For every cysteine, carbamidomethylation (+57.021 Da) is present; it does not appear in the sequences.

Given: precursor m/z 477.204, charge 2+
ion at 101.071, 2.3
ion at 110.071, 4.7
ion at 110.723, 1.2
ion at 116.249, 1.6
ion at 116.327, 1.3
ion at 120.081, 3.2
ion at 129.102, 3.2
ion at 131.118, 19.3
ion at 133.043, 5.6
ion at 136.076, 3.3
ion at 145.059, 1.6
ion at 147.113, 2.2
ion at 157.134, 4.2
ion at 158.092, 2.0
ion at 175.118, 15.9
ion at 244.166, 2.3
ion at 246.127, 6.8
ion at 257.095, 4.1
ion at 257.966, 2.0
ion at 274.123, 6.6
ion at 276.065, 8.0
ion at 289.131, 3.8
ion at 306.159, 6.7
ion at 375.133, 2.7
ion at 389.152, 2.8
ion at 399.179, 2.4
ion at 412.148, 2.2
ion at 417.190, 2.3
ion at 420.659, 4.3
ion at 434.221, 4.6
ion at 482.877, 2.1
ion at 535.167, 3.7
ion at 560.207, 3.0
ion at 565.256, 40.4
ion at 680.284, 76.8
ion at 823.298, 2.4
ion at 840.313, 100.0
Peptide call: ICDMQMR
Confidence: secure, 99%
Elemental formula: C36H64N12O12S3
Backbone bonds with an ion: 6 of 6
Neutral mass: 952.393 Da
Order not shown by the fragments: none
Labelled peaks:
ion at 101.071, 2.3 imm Q
ion at 110.071, 4.7 ?
ion at 110.723, 1.2 ?
ion at 116.249, 1.6 ?
ion at 116.327, 1.3 ?
ion at 120.081, 3.2 ?
ion at 129.102, 3.2 ?
ion at 131.118, 19.3 ?
ion at 133.043, 5.6 imm C(cam)
ion at 136.076, 3.3 ?
ion at 145.059, 1.6 ?
ion at 147.113, 2.2 ?
ion at 157.134, 4.2 ?
ion at 158.092, 2.0 y1-NH3
ion at 175.118, 15.9 y1
ion at 244.166, 2.3 ?
ion at 246.127, 6.8 a2
ion at 257.095, 4.1 ?
ion at 257.966, 2.0 ?
ion at 274.123, 6.6 b2
ion at 276.065, 8.0 internal CD
ion at 289.131, 3.8 y2-NH3
ion at 306.159, 6.7 y2
ion at 375.133, 2.7 internal DMQ
ion at 389.152, 2.8 b3
ion at 399.179, 2.4 ?
ion at 412.148, 2.2 y6-NH3++
ion at 417.190, 2.3 y3-NH3
ion at 420.659, 4.3 y6++
ion at 434.221, 4.6 y3
ion at 482.877, 2.1 ?
ion at 535.167, 3.7 internal CDMQ
ion at 560.207, 3.0 ?
ion at 565.256, 40.4 y4
ion at 680.284, 76.8 y5
ion at 823.298, 2.4 y6-NH3
ion at 840.313, 100.0 y6

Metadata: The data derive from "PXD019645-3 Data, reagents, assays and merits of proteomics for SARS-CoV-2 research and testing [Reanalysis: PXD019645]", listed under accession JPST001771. Conditions of this sample: material: cells. The protease here was trypsin. Spectra were acquired on Orbitrap Fusion Lumos.